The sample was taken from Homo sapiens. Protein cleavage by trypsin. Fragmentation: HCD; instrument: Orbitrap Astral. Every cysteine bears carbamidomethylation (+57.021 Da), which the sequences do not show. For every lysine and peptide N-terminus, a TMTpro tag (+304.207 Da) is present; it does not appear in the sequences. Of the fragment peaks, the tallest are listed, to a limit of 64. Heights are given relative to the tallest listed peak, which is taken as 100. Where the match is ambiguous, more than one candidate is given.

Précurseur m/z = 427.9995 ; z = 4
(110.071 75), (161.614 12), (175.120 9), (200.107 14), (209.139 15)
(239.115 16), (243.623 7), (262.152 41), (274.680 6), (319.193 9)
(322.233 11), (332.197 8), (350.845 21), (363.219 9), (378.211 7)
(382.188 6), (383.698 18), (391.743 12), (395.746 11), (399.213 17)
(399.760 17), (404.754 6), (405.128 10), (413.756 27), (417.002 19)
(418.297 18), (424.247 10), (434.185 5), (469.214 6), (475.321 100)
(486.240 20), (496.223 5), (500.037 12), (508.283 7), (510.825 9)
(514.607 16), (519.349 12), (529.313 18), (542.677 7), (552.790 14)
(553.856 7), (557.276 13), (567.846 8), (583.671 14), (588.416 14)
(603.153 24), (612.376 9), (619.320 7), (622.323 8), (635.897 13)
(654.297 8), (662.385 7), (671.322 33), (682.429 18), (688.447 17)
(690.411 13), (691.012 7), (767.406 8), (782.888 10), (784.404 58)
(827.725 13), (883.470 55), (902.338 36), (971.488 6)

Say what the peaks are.
y1 175.120, y2 262.152, y3 399.213, y3²⁺ 200.107, y4 486.240, y4²⁺ 243.623, y5 557.276, y6 671.322, y7 784.404, y8 883.470, b1 418.297, b2 475.321, b5²⁺ 413.756, b9²⁺ 612.376, y3-NH3 382.188, y4-NH3 469.214, y6-NH3 654.297, y7-H2O²⁺ 383.698, y10-NH3²⁺ 552.790, b5-H2O²⁺ 404.754, b7-H2O²⁺ 510.825, b8-H2O²⁺ 567.846, int TH 239.115, imm(H) 110.071

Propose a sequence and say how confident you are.
LGITHVLNASHSR
Confidence: almost certain, 99%

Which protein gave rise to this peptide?
Dual specificity protein phosphatase 26 (DUSP26, Q9BV47), residues 86 to 98.

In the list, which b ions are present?
b1, b2, b5 and b9.